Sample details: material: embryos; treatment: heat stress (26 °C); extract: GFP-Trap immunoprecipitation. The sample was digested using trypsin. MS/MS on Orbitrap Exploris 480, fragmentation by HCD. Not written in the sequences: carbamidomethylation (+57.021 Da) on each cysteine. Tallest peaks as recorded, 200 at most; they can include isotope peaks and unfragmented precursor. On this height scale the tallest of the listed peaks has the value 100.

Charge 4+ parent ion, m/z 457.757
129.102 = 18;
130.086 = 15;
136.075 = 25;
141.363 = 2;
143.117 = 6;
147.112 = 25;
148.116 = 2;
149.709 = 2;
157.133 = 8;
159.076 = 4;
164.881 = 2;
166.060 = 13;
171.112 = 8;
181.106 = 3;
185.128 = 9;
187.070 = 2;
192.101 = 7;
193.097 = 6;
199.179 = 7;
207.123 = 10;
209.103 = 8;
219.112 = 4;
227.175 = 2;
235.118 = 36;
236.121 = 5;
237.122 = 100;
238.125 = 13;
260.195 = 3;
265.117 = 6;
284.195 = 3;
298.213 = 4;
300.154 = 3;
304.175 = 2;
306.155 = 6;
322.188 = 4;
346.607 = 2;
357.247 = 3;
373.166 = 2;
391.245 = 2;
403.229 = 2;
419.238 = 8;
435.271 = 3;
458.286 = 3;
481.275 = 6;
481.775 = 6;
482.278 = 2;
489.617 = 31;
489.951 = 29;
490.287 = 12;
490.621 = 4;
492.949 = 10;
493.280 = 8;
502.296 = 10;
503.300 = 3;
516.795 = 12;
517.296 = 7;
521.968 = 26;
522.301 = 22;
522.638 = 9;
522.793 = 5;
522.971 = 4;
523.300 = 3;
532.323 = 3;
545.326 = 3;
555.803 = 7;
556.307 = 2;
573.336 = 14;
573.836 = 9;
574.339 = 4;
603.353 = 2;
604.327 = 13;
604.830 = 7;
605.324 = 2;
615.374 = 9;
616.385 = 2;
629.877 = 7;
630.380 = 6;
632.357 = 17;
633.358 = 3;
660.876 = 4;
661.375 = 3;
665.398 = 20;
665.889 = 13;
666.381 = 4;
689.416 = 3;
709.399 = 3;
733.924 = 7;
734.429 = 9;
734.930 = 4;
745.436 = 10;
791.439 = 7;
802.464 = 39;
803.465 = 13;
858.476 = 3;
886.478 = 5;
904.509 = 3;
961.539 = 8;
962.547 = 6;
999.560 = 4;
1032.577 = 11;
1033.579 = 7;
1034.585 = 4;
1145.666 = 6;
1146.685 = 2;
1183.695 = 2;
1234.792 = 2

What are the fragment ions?
237.122 a2, 235.118 internal PH, 489.617 y13+++, 489.951 y13+++ 13C, 521.968 y14+++, 147.112 y1, 136.075 immonium Y, 522.301 y14+++ 13C, 665.398 y12++, 129.102 y1-H2O, 130.086 y1-NH3, 573.336 y10++, 238.125 a2 13C, 490.287 y13+++ 13C2, 516.795 y9++, 1032.577 y9, 207.123 internal PH-CO, 185.128 internal AI, 734.429 y13++ 13C, 573.836 y10++ 13C, 522.638 y14+++ 13C2, 961.539 y8, 209.103 internal HA, 171.112 internal GI, 157.133 internal AI-CO, 419.238 internal PHAI, 629.877 y11++, 791.439 y6, 1033.579 y9 13C, 517.296 y9++ 13C, 199.179 internal II-CO, 733.924 y13++, 265.117 b2, 630.380 y11++ 13C, 962.547 y8 13C, 306.155 internal PHA, 481.275 y8++, 1145.666 y10, 143.117 internal GI-CO, 481.775 y8++ 13C, 236.121 internal PH 13C, 1034.585 y9 13C2, 522.971 y14+++ 13C3, 490.621 y13+++ 13C3, 574.339 y10++ 13C2, 298.213 internal AII, 322.188 internal HAI, 734.930 y13++ 13C2, 532.323 internal PHAII, 260.195 y2, 357.247 y3, 904.509 y7, 181.106 internal HA-CO, 435.271 internal HAII, 482.278 y8++ 13C2, 227.175 internal II, 148.116 y1 13C

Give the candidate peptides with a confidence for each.
TYPHAIIAGIDRYPLK [secure]

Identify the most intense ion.
The annotation at m/z 237.122 is a2, which stands for the first 2 residues (TY), charge 1+, minus CO.

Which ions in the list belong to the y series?
y1, y2, y3, y6, y7, y8, y9, y10, y11, y12, y13 and y14.

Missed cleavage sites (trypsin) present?
Count: 1. Location: after R12.

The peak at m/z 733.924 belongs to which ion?
The identity of the m/z 733.924 peak is y13++: the last 13 residues (HAIIAGIDRYPLK), charge 2+.